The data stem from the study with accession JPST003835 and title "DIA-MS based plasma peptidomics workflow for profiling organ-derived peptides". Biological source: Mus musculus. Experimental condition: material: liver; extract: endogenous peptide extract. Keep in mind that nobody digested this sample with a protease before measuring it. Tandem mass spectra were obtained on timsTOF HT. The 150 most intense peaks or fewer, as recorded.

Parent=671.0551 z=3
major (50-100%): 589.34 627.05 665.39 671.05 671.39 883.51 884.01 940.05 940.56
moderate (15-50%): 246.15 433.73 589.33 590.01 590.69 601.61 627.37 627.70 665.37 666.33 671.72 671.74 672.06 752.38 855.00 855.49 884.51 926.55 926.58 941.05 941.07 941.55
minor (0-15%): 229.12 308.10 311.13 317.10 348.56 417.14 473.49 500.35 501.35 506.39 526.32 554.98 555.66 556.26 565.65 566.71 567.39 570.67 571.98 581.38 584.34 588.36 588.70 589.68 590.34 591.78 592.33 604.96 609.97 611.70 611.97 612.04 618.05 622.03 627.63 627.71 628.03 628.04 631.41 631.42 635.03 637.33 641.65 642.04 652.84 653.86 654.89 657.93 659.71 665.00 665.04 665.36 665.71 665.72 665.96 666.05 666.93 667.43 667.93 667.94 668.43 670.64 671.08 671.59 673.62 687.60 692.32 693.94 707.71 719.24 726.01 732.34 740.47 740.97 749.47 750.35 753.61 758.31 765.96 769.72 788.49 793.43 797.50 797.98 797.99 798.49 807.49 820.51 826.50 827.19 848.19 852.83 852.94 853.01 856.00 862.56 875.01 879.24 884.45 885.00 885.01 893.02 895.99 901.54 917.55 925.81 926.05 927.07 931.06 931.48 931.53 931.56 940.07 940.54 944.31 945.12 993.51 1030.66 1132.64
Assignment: AKVKAHGKKVITAFNDGLN 90%
Mods: none | Chemical formula: C90H151N27O25 | Error: +3.0 ppm | Explained intensity: 40% | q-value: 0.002 | Observed mass: 2010.143 Da | Order not shown by the fragments: A1-K8, K9-T12
Peaks accounted for: y2 at 246.15 | y7 at 750.35 | b8 at 820.51 | b12++ at 631.41 | b13++ at 666.93 | b14++ at 740.47 | b15++ at 797.50 | b16++ at 855.00 | b17++ at 883.51 | b18++ at 940.05 | y2-NH3 at 229.12 | y7-H2O at 732.34 | b10-NH3 at 1030.66 | b13-H2O++ at 657.93 | b15-H2O++ at 788.49 | b17-NH3++ at 875.01 | b18-H2O++ at 931.06 | b18-NH3++ at 931.53 | prec-H2O+++ at 665.04 | prec-NH3+++ at 665.39 | prec+++ at 671.05 | prec-NH3+++ isotope at 665.72 | b13++ isotope at 667.43 | b13++ 2nd isotope at 667.94 | prec+++ isotope at 671.39 | prec+++ 2nd isotope at 671.72 | prec+++ 3rd isotope at 672.06 | b14++ isotope at 740.97 | b15++ isotope at 797.99 | b15++ 2nd isotope at 798.49 | b16++ isotope at 855.49 | b17++ isotope at 884.01 | b17++ 2nd isotope at 884.51 | b17++ 3rd isotope at 885.01 | b18-H2O++ isotope at 931.56 | b18++ isotope at 940.56 | b18++ 2nd isotope at 941.07